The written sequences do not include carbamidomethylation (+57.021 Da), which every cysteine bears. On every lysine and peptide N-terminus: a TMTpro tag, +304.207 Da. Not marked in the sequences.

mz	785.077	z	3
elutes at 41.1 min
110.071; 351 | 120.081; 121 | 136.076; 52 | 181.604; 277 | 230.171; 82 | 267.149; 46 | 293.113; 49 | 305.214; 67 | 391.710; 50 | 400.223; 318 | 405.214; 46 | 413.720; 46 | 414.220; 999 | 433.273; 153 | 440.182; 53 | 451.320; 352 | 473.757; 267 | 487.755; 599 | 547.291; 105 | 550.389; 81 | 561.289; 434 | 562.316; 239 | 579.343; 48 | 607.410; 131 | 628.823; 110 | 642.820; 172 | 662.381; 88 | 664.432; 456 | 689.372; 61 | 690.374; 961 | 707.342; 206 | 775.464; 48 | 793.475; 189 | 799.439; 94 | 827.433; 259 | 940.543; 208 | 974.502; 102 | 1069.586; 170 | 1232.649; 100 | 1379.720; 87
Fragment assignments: y1 = 451.320, y2 = 550.389, y3 = 607.410, y4 = 664.432, y5 = 793.475, y6 = 940.543, y7 = 1069.586, y8 = 1232.649, y9 = 1379.720, b1 = 433.273, b2 = 562.316, b3 = 690.374, b4 = 827.433, b4^2 = 414.220, b5 = 974.502, b5^2 = 487.755, b6^2 = 561.289, b7^2 = 642.820, b8^2 = 707.342, y5-H2O = 775.464, b4-H2O^2 = 405.214, a3 = 662.381, a4 = 799.439, int YE = 293.113, int FYE = 440.182, imm. H = 110.071, imm. F = 120.081, imm. Y = 136.076, intact tag = 305.214
Suggested sequence: QEQHFFYEFEGGVK
Reliability: 0.99
Chemical formula: C98[13C]14H159N21[15N]4O30; Theoretical neutral mass: 2352.2036 Da; Explained intensity: 83%; Protein match: Tetratricopeptide repeat protein 39B (Ttc39b, Q8BYY4); Protein positions: 224-237; Observed mass: 2352.209 Da; Order not shown by the fragments: none

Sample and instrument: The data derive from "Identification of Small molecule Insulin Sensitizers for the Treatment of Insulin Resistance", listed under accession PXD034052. Sample origin: Mus musculus. Sample details: multiplex: pooled TMTpro-16plex channels of mixed experimental conditions. For digestion, trypsin was used. Measured on Orbitrap Eclipse (HCD).